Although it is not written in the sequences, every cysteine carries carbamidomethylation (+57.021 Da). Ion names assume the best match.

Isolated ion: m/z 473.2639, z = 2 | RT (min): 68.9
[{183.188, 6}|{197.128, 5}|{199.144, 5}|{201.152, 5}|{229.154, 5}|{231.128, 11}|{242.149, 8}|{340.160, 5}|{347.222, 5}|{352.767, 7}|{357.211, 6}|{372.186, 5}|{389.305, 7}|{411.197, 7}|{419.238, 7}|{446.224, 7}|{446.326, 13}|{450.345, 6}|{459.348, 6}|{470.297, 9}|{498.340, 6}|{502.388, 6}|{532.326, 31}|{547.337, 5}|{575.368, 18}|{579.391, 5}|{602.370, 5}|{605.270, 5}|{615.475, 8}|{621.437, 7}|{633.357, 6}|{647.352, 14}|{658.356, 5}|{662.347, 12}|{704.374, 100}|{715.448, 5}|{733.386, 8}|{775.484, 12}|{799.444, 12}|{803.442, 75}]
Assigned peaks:
419.238  y3 +MLR
532.326  y4 +L
647.352  y5 +D
704.374  y6 +G
803.442  y7 +V
242.149  b2 +[Carbamyl]-VV
Best hit: [Carbamyl]-VVGDLMLR
Confidence: very high
PTMs: carbamylation on the N-terminus | Molecular formula: C40H72N12O12S | Precursor error: +2.0 ppm | Source protein: FHF complex subunit HOOK interacting protein 2A (FHIP2A, Q5W0V3) | Position in protein: 697-704 | Protein's organism: Homo sapiens | Observed mass: 944.513 Da

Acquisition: Organism of origin: Homo sapiens. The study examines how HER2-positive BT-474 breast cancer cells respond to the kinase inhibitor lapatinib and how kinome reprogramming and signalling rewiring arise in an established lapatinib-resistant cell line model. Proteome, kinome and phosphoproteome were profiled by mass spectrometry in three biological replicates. Sample conditions: strain: BT-474; material: cultured breast cancer cells; extract: full proteome, hydrophilic strong anion exchange fractionation; fraction: 6. Proteins were digested with trypsin. Peptide fragmentation: HCD.